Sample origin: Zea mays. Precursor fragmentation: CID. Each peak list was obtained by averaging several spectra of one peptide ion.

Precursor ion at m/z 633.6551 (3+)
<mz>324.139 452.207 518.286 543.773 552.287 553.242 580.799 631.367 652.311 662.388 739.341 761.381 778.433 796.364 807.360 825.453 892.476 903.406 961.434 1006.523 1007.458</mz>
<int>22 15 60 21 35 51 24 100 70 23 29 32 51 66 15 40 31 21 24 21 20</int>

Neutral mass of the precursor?
Computed: 1897.943 Da. Method: (m/z − 1.00728) × 3.

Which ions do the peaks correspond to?
m/z 324.14: b(2)
m/z 518.29: y(4)
m/z 543.77: y(9)-NH3²⁺
m/z 552.29: y(9)²⁺
m/z 553.24: b(5)
m/z 580.80: y(10)²⁺
m/z 631.37: y(5)
m/z 652.31: b(6)
m/z 739.34: b(7)
m/z 778.43: y(6)
m/z 796.36: b(8)
m/z 892.48: y(7)
m/z 1006.52: y(8)
m/z 1007.46: b(10)

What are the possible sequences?
HWGTAVSGPNNFIETLR - 99%

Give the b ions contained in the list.
b2, b5, b6, b7, b8 and b10.

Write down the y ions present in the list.
y4, y5, y6, y7, y8, y9 and y10.